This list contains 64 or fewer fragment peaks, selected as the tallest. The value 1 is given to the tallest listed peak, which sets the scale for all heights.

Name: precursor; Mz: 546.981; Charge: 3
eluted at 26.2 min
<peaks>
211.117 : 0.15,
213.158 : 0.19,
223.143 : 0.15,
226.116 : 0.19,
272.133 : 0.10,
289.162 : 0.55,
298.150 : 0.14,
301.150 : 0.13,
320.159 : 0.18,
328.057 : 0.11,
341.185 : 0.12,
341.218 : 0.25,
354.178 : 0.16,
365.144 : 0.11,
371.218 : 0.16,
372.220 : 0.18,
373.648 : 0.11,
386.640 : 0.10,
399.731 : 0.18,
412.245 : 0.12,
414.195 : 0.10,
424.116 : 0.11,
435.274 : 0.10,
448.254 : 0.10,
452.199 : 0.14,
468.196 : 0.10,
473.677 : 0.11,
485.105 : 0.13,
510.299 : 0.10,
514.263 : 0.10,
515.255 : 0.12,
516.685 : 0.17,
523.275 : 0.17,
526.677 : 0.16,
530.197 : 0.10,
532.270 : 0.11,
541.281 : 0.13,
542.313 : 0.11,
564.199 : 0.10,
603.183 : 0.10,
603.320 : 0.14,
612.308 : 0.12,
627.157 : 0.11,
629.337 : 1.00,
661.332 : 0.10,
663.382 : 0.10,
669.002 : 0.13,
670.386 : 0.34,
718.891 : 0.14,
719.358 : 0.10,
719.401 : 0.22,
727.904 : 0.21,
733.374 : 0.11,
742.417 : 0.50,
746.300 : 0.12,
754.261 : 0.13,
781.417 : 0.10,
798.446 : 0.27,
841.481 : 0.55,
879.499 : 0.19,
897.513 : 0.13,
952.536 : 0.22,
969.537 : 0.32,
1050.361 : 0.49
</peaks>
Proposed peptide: GKQGSVLQVLPKDNR 0.90
Matched intensity: 50%; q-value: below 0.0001; From protein: Large ribosomal subunit protein uL24 (rplX, B8H4E5); Location: 20-34; Organism: Caulobacter vibrioides; Neutral mass: 1637.921 Da; Order not shown by the fragments: G1-Q3, G4-L7, P11-D13, N14-R15
Peaks accounted for:
- y2, 289.162
- y5, 629.337
- y6, 742.417
- y7, 841.481
- y8, 969.537
- y12++, 663.382
- b7, 670.386
- b8, 798.446
- b8++, 399.731
- b9, 897.513
- y2-NH3, 272.133
- y4-H2O, 514.263
- y4-NH3, 515.255
- y5-NH3, 612.308
- y7-H2O++, 412.245
- y8-NH3, 952.536
- y13-NH3++, 718.891
- b4-NH3, 354.178
- b8-NH3, 781.417
- b9-H2O, 879.499
- internal-VL, 213.158
- internal-VLQ, 341.218

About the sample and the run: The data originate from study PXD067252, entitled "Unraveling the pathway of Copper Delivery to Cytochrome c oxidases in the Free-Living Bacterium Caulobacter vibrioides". Organism of origin: Caulobacter vibrioides NA1000. Experimental condition: strain: NA1000; material: whole cells. The digest was prepared with trypsin. Instrument = timsTOF Pro.